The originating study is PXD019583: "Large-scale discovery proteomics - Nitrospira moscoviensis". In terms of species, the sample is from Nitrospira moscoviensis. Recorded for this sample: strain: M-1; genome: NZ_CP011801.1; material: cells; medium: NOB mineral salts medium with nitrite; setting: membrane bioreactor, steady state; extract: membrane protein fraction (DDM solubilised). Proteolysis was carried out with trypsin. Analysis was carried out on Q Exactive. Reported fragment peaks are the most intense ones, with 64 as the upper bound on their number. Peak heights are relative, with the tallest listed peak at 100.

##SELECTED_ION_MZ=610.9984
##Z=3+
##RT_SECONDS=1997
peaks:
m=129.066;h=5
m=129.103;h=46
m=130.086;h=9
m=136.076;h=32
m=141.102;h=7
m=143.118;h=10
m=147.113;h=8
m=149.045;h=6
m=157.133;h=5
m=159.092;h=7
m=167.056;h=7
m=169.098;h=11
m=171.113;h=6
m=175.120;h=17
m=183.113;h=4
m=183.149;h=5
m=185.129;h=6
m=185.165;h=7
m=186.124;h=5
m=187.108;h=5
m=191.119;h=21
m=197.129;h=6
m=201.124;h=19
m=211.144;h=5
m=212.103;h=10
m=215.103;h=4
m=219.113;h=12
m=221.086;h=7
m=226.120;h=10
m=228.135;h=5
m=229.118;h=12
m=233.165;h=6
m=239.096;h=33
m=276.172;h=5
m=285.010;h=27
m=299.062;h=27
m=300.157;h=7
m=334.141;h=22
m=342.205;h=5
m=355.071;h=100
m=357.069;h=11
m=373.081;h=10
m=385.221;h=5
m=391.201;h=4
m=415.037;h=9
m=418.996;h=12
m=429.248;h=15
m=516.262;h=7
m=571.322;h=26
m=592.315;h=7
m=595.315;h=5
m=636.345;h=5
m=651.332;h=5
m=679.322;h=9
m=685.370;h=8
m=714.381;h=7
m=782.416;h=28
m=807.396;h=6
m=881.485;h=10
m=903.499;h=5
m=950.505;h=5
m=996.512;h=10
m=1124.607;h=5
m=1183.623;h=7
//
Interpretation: FADLLFKDVPNPARID (99%)
PTMs: none; Elemental formula: C85H131N21O24; Precursor mass error: +3.2 ppm; Matched intensity: 24%; Bonds covered: 9 of 15; Source protein: Polymerase nucleotidyl transferase domain-containing protein (NITMOv2_1696, A0A0K2GAX1); Protein's organism: Nitrospira moscoviensis
Explained peaks: a(2) at 191.119; b(2) at 219.113; y(2)-18 at 229.118; int ADL at 300.157; b(3) at 334.141; int DLL at 342.205; y(3)-18 at 385.221; int FKD at 391.201; y(5) at 571.322; y(11)(2+) at 636.345; y(6) at 685.370; y(7) at 782.416; y(8) at 881.485; b(8) at 950.505; y(9) at 996.512; y(10) at 1124.607